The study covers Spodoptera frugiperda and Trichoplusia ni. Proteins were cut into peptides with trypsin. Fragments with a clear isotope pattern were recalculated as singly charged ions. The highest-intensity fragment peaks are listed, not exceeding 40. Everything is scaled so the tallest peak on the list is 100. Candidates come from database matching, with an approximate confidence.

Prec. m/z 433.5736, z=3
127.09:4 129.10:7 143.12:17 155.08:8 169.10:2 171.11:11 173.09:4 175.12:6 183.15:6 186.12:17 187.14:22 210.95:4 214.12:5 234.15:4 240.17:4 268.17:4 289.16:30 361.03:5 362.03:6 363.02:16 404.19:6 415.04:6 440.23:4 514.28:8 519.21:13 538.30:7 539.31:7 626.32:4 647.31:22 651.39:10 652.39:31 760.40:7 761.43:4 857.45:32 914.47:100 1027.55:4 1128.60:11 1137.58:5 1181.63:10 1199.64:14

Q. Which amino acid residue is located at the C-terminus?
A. Arginine, R.

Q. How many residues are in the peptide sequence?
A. The peptide is 12 residues long.

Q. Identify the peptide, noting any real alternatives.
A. VATIGPIKDDNR [confident, 99%]

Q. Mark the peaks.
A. {"y8": 914.47, "y7": 857.45, "y2": 289.16, "y5": 647.31, "a2": 143.12, "y11": 1199.64, "y4": 519.21, "y10": 1128.60, "b2": 171.11, "y11-H2O": 1181.63, "int(GP)": 155.08, "y9++": 514.28, "y6": 760.40, "y1": 175.12, "y3": 404.19, "int(IGP)": 268.17, "int(AT)": 173.09, "y9": 1027.55, "int(GP-CO)": 127.09}

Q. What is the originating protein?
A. Sodium/potassium-transporting ATPase subunit alpha (LOC118275707, A0A9R0DDX5, Spodoptera frugiperda), residues 17 to 28; it is shared, with other genes numbering 2.

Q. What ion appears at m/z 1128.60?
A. The peak at m/z 1128.60 is y10: the last 10 residues (TIGPIKDDNR), charge 1+.

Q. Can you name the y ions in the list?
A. y1, y2, y3, y4, y5, y6, y7, y8, y9, y10 and y11.

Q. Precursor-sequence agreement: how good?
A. From the calculated m/z, 433.5736, an error of 0.0 ppm follows.